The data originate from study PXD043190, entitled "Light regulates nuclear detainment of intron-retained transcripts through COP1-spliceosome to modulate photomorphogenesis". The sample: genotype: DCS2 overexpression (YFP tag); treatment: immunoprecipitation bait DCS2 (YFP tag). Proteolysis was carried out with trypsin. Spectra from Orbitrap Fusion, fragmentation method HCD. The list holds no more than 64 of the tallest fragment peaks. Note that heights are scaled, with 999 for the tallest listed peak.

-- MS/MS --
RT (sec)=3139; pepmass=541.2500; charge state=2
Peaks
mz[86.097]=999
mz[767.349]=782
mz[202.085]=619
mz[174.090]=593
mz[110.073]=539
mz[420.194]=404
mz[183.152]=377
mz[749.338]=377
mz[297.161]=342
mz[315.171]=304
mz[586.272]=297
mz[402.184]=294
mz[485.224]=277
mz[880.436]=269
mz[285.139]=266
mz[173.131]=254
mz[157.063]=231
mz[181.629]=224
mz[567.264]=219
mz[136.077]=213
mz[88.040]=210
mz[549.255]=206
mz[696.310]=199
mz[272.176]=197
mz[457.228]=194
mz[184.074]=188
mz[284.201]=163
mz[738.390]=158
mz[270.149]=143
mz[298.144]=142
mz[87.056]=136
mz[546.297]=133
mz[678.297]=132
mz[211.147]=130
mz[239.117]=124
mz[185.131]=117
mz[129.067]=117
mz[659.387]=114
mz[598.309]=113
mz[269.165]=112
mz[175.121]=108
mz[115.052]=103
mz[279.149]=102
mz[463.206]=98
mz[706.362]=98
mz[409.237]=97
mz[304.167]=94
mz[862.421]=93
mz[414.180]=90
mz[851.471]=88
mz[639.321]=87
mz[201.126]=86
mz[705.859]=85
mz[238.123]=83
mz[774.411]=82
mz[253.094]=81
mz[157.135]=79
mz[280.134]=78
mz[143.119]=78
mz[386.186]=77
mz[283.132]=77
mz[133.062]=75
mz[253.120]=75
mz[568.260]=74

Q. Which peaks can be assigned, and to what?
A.
imm L/I	86.097
y6+	767.349
b2+	202.085
a2+	174.090
imm H	110.073
y3+	420.194
y6-H2O+	749.338
b3-H2O+	297.161
b3+	315.171
y3-H2O+	402.184
int. AEFH	485.224
y7+	880.436
int. FH	285.139
int. SI-CO	173.131
y4+	567.264
imm Y	136.077
y4-H2O+	549.255
y5+	696.310
b2-H2O+	184.074
b3-NH3+	298.144
a1+	87.056
y5-H2O+	678.297
int. HT	239.117
int. IA	185.131
y7-H2O+	862.421
int. EFH	414.180
int. SI	201.126
int. IA-CO	157.135
int. FHT	386.186
y2+	283.132

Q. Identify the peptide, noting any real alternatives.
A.
- NSIAEFHTY - firm, 99%

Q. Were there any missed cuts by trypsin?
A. None present.

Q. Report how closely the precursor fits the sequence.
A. A theoretical m/z of 541.2511 puts the error at -2.0 ppm.

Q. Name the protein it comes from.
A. Abscisic acid receptor PYR1 (PYR1, O49686), residues 15 to 23 (shared; other genes: 1).